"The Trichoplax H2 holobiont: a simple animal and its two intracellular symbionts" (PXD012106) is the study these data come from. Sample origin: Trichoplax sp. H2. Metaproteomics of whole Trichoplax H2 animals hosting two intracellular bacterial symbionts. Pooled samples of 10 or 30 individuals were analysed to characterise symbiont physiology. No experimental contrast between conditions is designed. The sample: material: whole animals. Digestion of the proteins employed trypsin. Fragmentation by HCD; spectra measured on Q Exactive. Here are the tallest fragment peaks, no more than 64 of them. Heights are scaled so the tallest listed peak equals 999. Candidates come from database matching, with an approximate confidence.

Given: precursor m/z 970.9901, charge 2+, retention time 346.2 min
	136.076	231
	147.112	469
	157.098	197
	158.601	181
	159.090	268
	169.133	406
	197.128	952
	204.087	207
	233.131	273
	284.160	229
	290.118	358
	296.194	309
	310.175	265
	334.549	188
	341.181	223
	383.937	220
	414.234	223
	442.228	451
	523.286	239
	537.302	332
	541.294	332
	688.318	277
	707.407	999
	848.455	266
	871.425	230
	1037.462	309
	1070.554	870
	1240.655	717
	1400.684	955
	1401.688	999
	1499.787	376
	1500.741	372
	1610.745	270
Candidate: TGSPVVC(cam)GITFDGLNIYK (confident, 99%)
PTMs: carbamidomethylation on C7
Backbone bonds with an ion: 8 of 17
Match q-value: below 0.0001
Residues whose order the peaks leave open: T1-V5, G8-I9, T10-D12, G13-L14, N15-I16
Fragment matches: {"y6": 707.41, "y12 M+1": 1401.69, "y12": 1400.68, "int. PV": 197.13, "y9": 1070.55, "y11": 1240.66, "y1": 147.11, "b5": 442.23, "int. PV-28": 169.13, "y4": 537.30, "b6": 541.29, "int. PVV": 296.19, "y2": 310.18, "b6-18": 523.29, "Imm-Y": 136.08, "b9": 871.43, "int. SPV": 284.16, "a5": 414.23, "int. GSPV": 341.18}